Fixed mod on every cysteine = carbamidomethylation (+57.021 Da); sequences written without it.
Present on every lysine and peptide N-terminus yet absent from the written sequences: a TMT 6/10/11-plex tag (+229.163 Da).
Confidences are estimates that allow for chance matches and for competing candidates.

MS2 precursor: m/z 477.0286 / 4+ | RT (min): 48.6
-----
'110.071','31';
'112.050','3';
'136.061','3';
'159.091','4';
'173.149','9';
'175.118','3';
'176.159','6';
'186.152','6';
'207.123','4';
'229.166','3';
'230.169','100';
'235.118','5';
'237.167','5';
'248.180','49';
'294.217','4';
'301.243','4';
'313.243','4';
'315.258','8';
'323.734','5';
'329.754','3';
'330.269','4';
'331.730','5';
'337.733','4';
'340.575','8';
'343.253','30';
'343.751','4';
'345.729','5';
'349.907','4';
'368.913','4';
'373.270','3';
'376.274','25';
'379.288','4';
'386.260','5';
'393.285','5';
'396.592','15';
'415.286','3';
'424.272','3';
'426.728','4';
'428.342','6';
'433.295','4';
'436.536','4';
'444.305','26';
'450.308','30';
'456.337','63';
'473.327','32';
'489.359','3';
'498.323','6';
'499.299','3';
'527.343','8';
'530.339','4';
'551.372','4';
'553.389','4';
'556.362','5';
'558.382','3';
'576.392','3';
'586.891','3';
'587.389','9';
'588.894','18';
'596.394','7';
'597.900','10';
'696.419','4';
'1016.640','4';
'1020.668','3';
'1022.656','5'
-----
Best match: LIPHKGT[Phospho]M[Oxidation]PK
Conf.: firm, 99%
Not ruled out: none found
Modified residues: phosphorylation on T7 and oxidation on M8
Elemental formula: C75[13C]12H149N17[15N]3O22PS
Calculated monoisotopic mass: 1904.0927 Da
Error: -3.9 ppm
Bonds covered: 8 of 9
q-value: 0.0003
Species: Homo sapiens
Neutral mass: 1904.085 Da
Fragment assignments:
110.071,immonium H
230.169,cleaved tag
237.167,y2++
315.258,a1+
343.253,b1+
345.729,b4++
349.907,b5+++
368.913,b6+++
376.274,y1+
428.342,a2+
456.337,b2+
473.327,y2+
553.389,b3+
556.362,y3-CH4SO+

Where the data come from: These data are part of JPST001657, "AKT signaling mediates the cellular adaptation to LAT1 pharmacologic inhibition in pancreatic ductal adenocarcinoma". The biological source of the sample is Homo sapiens. Protein digestion was performed with trypsin. For these measurements the instrument was Q Exactive.